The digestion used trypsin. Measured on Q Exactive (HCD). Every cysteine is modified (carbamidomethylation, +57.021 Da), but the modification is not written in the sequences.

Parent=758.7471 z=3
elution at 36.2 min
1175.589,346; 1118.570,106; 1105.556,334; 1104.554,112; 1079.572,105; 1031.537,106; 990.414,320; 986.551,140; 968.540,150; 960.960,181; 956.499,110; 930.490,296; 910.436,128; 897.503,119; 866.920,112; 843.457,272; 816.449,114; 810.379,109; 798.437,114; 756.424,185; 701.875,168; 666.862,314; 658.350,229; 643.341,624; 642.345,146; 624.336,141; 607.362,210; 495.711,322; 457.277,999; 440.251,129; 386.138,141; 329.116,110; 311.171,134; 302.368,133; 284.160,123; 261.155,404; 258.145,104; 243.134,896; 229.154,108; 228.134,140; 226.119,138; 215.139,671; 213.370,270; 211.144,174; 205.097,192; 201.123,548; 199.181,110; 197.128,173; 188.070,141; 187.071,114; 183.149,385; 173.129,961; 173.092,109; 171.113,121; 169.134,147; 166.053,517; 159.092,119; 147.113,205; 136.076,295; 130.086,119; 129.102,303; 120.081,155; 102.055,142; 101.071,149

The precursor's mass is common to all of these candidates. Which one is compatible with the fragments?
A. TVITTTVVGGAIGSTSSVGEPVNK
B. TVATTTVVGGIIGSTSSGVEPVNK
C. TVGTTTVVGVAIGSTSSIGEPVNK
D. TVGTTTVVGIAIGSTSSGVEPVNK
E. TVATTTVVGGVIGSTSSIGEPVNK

Answer: C
Matching b and y ions: 8 for A, 5 for B, 14 for C, 7 for D and 12 for E.

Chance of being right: 99%
Peak labels: 147.113 is y1; 261.155 is y2; 457.277 is y4; 643.341 is y6; 756.424 is y7; 843.457 is y8; 930.490 is y9; 1031.537 is y10; 1118.570 is y11; 1175.589 is y12; 201.123 is b2; 258.145 is b3; 816.449 is b9; 986.551 is b11; 129.102 is y1-H2O; 130.086 is y1-NH3; 440.251 is y4-NH3; 642.345 is b7-H2O; 798.437 is b9-H2O; 897.503 is b10-H2O; 968.540 is b11-H2O; 173.129 is a2; 169.134 is int PV-CO; 171.113 is int VA; 187.071 is int GE; 197.128 is int PV; 228.134 is int GVA; 311.171 is int PVN; 102.055 is E immonium